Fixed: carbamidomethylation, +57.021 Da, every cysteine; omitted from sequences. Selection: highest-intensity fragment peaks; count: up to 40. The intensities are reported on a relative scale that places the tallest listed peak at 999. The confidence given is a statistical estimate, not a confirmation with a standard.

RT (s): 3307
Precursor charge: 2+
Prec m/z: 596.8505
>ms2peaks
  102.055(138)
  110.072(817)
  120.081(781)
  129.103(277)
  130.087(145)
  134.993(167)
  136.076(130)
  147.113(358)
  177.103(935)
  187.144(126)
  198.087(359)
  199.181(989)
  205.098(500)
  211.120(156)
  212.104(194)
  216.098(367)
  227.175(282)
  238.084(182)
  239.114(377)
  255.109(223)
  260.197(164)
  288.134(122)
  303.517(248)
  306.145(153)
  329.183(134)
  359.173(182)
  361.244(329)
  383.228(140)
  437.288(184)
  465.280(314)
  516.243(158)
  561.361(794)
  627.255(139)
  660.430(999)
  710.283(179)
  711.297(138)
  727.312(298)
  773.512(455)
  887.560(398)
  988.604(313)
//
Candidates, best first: {"GFTNLVTVTLK": "99%"}
Mods: none
Theoretical neutral mass: 1191.6863 Da
Explained intensity: 58%
Source protein: D-3-phosphoglycerate dehydrogenase (serA, A0ABT6TF53)
Observed mass: 1191.686 Da
Residues whose order the peaks leave open: G1-F2, T7-V8
Explained peaks: 120.081 is immonium F | 129.103 is y1-H2O | 130.087 is y1-NH3 | 147.113 is y1 | 177.103 is a2 | 198.087 is int TN-H2O | 205.098 is b2 | 216.098 is int TN | 260.197 is y2 | 288.134 is b3-H2O | 306.145 is b3 | 329.183 is int TNL | 361.244 is y3 | 516.243 is b5-NH3 | 561.361 is y5 | 660.430 is y6 | 773.512 is y7 | 887.560 is y8 | 988.604 is y9

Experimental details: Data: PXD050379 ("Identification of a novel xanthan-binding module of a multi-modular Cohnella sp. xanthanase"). The analysed material came from Cohnella sp. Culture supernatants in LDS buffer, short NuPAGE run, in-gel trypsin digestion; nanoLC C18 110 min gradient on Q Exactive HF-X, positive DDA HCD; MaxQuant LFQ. Sample conditions: strain: 56 VKM B-36720; genome: JAZDQE000000000; material: culture supernatant (secretome); extract: in-gel tryptic digest. Proteins were proteolysed with trypsin. Fragmentation by HCD.